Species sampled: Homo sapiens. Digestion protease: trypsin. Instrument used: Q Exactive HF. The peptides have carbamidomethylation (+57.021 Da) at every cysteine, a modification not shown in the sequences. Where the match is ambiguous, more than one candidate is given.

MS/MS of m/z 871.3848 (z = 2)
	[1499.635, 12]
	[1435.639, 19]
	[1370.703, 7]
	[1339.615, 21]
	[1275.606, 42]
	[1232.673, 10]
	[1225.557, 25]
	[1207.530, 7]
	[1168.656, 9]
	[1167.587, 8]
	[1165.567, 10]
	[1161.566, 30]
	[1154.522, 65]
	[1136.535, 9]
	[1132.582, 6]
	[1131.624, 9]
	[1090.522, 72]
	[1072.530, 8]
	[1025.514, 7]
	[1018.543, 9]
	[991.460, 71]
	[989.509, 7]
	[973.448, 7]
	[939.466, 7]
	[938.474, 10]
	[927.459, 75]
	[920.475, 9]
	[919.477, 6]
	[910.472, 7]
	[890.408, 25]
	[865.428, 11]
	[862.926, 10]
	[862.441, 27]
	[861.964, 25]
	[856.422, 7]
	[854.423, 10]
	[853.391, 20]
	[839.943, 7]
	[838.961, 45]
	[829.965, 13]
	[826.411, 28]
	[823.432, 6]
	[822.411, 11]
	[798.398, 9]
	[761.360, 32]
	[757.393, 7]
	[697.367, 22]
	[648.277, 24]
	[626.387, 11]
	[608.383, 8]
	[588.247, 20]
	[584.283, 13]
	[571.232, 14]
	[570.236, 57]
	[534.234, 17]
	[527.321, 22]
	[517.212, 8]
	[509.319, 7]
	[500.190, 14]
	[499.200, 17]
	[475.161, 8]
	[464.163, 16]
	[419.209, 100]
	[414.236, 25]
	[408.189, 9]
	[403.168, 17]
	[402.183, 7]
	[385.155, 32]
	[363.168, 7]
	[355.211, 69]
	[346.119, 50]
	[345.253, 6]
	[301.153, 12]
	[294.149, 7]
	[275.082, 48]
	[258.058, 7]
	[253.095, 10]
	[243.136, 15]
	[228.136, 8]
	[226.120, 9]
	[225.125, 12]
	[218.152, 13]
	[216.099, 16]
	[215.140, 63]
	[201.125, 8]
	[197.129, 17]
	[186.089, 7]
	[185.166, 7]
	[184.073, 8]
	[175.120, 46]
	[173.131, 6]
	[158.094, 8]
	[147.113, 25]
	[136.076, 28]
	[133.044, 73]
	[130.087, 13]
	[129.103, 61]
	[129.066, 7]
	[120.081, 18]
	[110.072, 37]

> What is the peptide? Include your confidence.
EICNAYTELNDPM(ox)R
ID confidence: 99%

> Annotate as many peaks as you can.
y1 at 175.120 | y3 at 419.209 | y4 at 534.234 | y5 at 648.277 | y6 at 761.360 | y7 at 890.408 | y8 at 991.460 | y9 at 1154.522 | y10 at 1225.557 | y11 at 1339.615 | y12 at 1499.635 | b2 at 243.136 | b3 at 403.168 | b4 at 517.212 | b5 at 588.247 | y1-NH3 at 158.094 | y3-CH4SO at 355.211 | y3-NH3 at 402.183 | y5-CH4SO at 584.283 | y6-CH4SO at 697.367 | y7-CH4SO at 826.411 | y8-CH4SO at 927.459 | y8-H2O at 973.448 | y9-CH4SO at 1090.522 | y10-CH4SO at 1161.566 | y10-H2O at 1207.530 | y11-CH4SO at 1275.606 | y12-CH4SO at 1435.639 | b2-H2O at 225.125 | b3-H2O at 385.155 | b4-H2O at 499.200 | b4-NH3 at 500.190 | b5-H2O at 570.236 | a2 at 215.140 | int(CNA) at 346.119 | Imm-C(cam) at 133.044 | Imm-Y at 136.076

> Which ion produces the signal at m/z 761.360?
The signal at m/z 761.360 corresponds to y6, namely the last 6 residues (LNDPMR), charge 1+.

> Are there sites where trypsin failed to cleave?
No missed cleavages.